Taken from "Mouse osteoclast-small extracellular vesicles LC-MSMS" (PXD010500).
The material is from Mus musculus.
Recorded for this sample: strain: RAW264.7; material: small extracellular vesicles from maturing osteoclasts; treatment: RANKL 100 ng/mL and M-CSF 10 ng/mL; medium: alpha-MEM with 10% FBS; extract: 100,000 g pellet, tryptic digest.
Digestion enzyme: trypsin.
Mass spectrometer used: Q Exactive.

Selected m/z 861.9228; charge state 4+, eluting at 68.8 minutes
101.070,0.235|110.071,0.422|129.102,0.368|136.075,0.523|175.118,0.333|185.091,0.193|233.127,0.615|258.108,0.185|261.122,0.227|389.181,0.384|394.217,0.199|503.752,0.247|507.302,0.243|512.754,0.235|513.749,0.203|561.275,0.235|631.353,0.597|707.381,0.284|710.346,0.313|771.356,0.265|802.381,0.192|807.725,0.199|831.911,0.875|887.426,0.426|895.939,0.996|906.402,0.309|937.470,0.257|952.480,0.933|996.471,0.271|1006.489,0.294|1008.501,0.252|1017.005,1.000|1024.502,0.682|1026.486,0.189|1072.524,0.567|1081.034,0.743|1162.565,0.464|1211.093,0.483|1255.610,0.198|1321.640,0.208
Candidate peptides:
1. KQHIAETESPYQELQGQRPEVYSDLNTQR (99%)
Mods: none; Monoisotopic mass: 3443.6706 Da; Intensity explained: 87%; Bonds covered: 15 of 28; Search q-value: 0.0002; Source protein: TYRO protein tyrosine kinase-binding protein (Tyrobp, O54885); Protein positions: 82-110; Species: Mus musculus; Stretches of unproven order: K1-H3, A5-E6, T7-E8, G16-R18, P19-V21, Y22-D24, L25-Q28
Annotation:
175.118  y1
631.353  y5
996.471  y8
1321.640  y11
831.911  y14^2+
895.939  y15^2+
952.480  y16^2+
1017.005  y17^2+
1081.034  y18^2+
1162.565  y19^2+
1211.093  y20^2+
807.725  y20^3+
394.217  b3
507.302  b4
707.381  b6
937.470  b8
1024.502  b9
512.754  b9^2+
561.275  b10^2+
771.356  b13^2+
887.426  y15-NH3^2+
1072.524  y18-NH3^2+
1006.489  b9-H2O
503.752  b9-H2O^2+
185.091  int. SP
233.127  int. PY-CO
258.108  int. QE
261.122  int. PY
389.181  int. PYQ
101.070  immonium Q
110.071  immonium H
136.075  immonium Y